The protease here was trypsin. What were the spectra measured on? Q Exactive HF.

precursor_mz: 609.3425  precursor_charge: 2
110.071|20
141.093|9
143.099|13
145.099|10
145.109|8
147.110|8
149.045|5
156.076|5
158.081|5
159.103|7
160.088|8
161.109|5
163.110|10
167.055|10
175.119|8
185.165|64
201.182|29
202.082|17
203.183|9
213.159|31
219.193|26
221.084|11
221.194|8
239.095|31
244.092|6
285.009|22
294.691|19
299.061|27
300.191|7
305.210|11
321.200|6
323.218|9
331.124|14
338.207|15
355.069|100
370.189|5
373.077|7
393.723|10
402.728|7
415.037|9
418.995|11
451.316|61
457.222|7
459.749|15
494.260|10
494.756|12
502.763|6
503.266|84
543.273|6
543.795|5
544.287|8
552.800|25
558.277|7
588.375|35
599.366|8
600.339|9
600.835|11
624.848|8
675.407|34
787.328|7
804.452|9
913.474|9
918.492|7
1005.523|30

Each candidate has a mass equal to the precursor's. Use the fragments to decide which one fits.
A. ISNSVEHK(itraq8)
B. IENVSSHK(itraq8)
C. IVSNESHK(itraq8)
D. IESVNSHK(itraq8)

IVSNESHK(itraq8), candidate C.

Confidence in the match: 0.99
Fragment matches: y6 2+ = 503.266 | a2 = 185.165 | y1 = 451.316 | y2 = 588.375 | y3 = 675.407 | b2 = 213.159 | y6 = 1005.523 | y7 2+ = 552.800 | imm. H = 110.071 | int. SN = 202.082 | y5 2+ = 459.749 | int. SNE = 331.124 | y6-NH3 2+ = 494.756 | p-NH3 2+ = 600.835 | cleaved tag = 305.210 | y6-H2O 2+ = 494.260 | y4-H2O 2+ = 393.723 | p-H2O 2+ = 600.339 | y4 = 804.452 | y7-NH3 2+ = 544.287 | b3 = 300.191 | y4 2+ = 402.728 | y5 = 918.492 | b5 = 543.273 | int. NE = 244.092 | y7-H2O 2+ = 543.795